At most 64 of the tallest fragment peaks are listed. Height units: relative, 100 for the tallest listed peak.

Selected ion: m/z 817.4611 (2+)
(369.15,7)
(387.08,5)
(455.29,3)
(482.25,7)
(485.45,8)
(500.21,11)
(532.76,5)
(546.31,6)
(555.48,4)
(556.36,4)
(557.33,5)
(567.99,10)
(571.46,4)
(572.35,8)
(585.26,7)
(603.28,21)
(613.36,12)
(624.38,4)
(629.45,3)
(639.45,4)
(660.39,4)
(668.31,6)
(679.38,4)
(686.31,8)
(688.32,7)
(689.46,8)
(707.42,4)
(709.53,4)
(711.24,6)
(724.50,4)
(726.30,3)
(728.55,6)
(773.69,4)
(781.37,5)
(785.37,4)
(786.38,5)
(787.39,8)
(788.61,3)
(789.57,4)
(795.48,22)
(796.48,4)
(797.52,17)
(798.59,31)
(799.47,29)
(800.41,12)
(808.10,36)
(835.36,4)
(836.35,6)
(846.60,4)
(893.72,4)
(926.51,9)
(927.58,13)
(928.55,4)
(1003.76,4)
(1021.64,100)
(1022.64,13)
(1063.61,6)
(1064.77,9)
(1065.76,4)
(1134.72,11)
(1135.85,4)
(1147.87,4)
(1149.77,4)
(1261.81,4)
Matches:
1. EAWLLPEPGRPLQK: strong
Theoretical neutral mass: 1632.8988 Da | Mass error: +5.4 ppm | Explained intensity: 42% | Cleavages seen: 4 of 13 | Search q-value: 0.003 | Observed mass: 1632.908 Da | Stretches of unproven order: E1-L4, P6-E7, P8-R10, P11-K14
Explained peaks:
(369.15,7) b3-18
(387.08,5) ?
(455.29,3) ?
(482.25,7) b4-18
(485.45,8) y4
(500.21,11) b4
(532.76,5) ?
(546.31,6) ?
(555.48,4) ?
(556.36,4) ?
(557.33,5) ?
(567.99,10) y10^2
(571.46,4) ?
(572.35,8) ?
(585.26,7) ?
(603.28,21) ?
(613.36,12) b5
(624.38,4) ?
(629.45,3) ?
(639.45,4) ?
(660.39,4) ?
(668.31,6) ?
(679.38,4) ?
(686.31,8) ?
(688.32,7) ?
(689.46,8) ?
(707.42,4) ?
(709.53,4) ?
(711.24,6) ?
(724.50,4) ?
(726.30,3) ?
(728.55,6) ?
(773.69,4) ?
(781.37,5) ?
(785.37,4) ?
(786.38,5) ?
(787.39,8) ?
(788.61,3) ?
(789.57,4) ?
(795.48,22) y7
(796.48,4) y7+i
(797.52,17) ?
(798.59,31) ?
(799.47,29) ?
(800.41,12) ?
(808.10,36) precursor-18^2
(835.36,4) ?
(836.35,6) ?
(846.60,4) ?
(893.72,4) ?
(926.51,9) ?
(927.58,13) ?
(928.55,4) ?
(1003.76,4) ?
(1021.64,100) y9
(1022.64,13) y9+i
(1063.61,6) ?
(1064.77,9) ?
(1065.76,4) ?
(1134.72,11) y10
(1135.85,4) y10+i
(1147.87,4) ?
(1149.77,4) b10
(1261.81,4) ?

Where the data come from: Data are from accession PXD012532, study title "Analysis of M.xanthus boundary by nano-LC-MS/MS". Organism: Myxococcus xanthus DK 1622. Proteomics of Myxococcus xanthus colony boundaries formed between wild-type DK1622 and the incompatible immunity mutant ΔMXAN_0049 on agar plates. Cells from the boundary zone are compared with cells from non-boundary interaction zones (DK1622 against DK1622 and ΔMXAN_0049 against ΔMXAN_0049), with three biological replicates each. Peptides were generated by digestion with trypsin. Mass spectrometer LTQ Orbitrap Velos, fragmentation CID. Fragment m/z values are accurate only to about 0.5.